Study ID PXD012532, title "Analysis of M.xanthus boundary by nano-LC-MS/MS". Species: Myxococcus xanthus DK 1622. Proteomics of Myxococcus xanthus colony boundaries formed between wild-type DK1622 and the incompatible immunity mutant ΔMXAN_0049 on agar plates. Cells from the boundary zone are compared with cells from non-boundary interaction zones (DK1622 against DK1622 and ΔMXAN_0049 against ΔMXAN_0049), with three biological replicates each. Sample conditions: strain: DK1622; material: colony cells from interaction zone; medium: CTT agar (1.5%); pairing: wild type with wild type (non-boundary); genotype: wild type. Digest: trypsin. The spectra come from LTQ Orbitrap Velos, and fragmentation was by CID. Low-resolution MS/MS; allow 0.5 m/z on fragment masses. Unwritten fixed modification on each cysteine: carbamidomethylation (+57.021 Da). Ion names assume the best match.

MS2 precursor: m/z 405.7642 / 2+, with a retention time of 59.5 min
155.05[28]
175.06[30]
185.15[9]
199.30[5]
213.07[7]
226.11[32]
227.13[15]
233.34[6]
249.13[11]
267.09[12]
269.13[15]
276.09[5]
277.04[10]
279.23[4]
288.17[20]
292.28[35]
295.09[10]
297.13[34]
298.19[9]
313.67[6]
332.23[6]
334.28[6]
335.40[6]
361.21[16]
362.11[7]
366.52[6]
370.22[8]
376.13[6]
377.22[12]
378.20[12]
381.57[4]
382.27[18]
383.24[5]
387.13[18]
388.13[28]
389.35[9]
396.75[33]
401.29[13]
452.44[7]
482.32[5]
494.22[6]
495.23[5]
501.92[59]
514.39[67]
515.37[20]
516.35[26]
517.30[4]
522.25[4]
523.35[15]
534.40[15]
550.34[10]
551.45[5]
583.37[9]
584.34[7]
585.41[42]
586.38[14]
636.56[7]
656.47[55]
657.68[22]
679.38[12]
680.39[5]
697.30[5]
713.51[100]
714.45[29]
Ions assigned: {"b2": 155.05, "y1": 175.06, "b3": 226.11, "a4": 269.13, "b4-18": 279.23, "y2": 288.17, "b4": 297.13, "a5": 382.27, "p-18^2": 396.75, "y3": 401.29, "y4": 514.39, "y4 isotope": 515.37, "b6": 523.35, "y5": 585.41, "y5 isotope": 586.38, "y6": 656.47, "y7": 713.51, "y7 isotope": 714.45}
Candidate: PGAALLLR (0.99)
Formula: C37H67N11O9
Theoretical neutral mass: 809.5123 Da
Error: +1.9 ppm
Matched intensity: 53%
Bond coverage: 7 of 7
From protein: Protease DO family protein (MXAN_0934, Q1DDS8)
Measured neutral mass: 809.514 Da
Order not fixed by the main ion series: none